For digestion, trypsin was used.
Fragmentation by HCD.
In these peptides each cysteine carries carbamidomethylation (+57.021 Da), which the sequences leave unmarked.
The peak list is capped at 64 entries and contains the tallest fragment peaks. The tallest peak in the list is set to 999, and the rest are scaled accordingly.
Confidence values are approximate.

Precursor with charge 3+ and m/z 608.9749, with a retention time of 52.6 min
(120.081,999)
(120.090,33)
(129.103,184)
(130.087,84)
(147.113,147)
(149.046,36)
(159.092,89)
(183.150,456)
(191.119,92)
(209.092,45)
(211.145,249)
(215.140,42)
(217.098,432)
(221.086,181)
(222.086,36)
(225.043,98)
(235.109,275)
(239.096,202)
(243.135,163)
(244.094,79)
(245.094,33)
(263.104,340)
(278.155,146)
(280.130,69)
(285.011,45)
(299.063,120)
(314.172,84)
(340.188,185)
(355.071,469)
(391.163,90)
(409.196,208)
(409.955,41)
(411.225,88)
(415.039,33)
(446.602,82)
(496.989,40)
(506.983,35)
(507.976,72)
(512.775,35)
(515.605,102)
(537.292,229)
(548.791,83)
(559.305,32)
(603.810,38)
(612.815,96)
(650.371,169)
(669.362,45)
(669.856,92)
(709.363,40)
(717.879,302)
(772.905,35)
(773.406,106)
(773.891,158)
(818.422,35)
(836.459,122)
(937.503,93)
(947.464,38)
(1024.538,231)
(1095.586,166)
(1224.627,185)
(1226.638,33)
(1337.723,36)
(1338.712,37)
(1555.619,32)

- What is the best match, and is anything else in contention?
  FDQPLEASTWLKN(deam)FK, probability 0.90

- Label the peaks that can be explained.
  120.081 immonium F, 129.103 y1-H2O+, 130.087 y1-NH3+, 147.113 y1+, 159.092 immonium W, 183.150 internal PL-CO, 211.145 internal PL, 215.140 internal LE-CO, 235.109 a2+, 243.135 internal LE, 244.094 internal DQ, 245.094 b2-H2O+, 263.104 b2+, 314.172 internal LEA, 340.188 internal PLE, 391.163 b3+, 411.225 internal PLEA, 512.775 y8++, 603.810 y10-H2O++, 612.815 y10++, 669.362 y11++, 709.363 y12-NH3++, 717.879 y12++, 772.905 y13-H2O++, 773.406 y13-NH3++, 836.459 y6+, 937.503 y7+, 1024.538 y8+, 1095.586 y9+, 1224.627 y10+, 1337.723 y11+

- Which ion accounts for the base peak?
  The identity of the m/z 120.081 peak is immonium F: the immonium ion of phenylalanine.

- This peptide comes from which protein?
  Small ribosomal subunit protein mS29 (DAP3, P51398), residues 178 to 192.

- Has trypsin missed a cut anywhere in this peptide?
  The enzyme failed to cut after K12, giving a count of 1.